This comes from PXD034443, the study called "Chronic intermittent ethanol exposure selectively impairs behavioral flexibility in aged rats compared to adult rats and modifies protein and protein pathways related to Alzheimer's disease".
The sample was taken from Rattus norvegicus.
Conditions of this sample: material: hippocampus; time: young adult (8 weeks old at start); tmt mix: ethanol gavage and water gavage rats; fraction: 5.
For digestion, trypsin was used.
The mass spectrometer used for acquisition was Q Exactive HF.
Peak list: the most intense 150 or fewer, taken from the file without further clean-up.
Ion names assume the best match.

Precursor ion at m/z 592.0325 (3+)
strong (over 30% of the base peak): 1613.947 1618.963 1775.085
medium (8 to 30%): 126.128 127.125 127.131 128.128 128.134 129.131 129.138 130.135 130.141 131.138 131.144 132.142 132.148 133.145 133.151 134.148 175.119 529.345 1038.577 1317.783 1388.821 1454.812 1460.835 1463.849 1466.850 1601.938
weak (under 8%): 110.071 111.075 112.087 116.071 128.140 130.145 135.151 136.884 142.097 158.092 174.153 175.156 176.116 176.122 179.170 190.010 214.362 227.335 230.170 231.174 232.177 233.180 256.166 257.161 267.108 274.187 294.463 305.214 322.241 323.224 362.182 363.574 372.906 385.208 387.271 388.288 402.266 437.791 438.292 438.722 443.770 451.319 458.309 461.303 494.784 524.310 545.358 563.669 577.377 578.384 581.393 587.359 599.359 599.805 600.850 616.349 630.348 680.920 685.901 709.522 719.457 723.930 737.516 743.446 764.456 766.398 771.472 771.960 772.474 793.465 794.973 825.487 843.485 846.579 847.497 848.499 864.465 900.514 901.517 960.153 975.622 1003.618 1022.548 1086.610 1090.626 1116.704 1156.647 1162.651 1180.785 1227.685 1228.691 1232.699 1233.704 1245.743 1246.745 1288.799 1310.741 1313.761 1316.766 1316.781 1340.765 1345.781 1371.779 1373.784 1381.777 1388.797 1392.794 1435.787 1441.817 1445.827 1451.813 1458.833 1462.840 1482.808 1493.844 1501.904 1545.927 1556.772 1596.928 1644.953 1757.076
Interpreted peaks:
y1 +R 175.119
y2 +V 274.187
y3 +I 387.271
y4 +A 458.309
y5 +A 529.345
y7 +IE 771.472
y8 +E 900.514
b1 +[TMTpro]-K[TMTpro] 737.516
b2(2+) +H 437.791
b3 +E 1003.618
b4 +I 1116.704
b5 +E 1245.743
b6 +A 1316.781
y1-NH3 158.092
y2-NH3 257.161
b7-NH3(2+) 685.901
a1 709.522
a2 846.579
a3 975.622
imm. H 110.071
imm. R-NH3 112.087
intact tag 305.214
reporter 126.128
reporter 127.125
reporter 127.131
reporter 128.128
reporter 128.134
reporter 128.140
reporter 129.131
reporter 129.138
reporter 130.135
reporter 130.141
reporter 130.145
reporter 131.138
reporter 131.144
reporter 132.142
reporter 132.148
reporter 133.145
reporter 133.151
reporter 134.148
reporter 135.151
imm. H 13C 111.075
y1 13C 176.122
b5 13C 1246.745
Best match: [TMTpro]-K[TMTpro]HEIEAAIVR
Confidence in the match: fairly high, 90%
PTMs: a TMTpro tag on the N-terminus and a TMTpro tag on K1
Chemical formula: C67[13C]14H138N18[15N]4O21
Intensity explained: 48%
Backbone bonds with an ion: 9 of 9
From protein: Cullin-3 (Cul3, B5DF89)
Position in protein: 700-709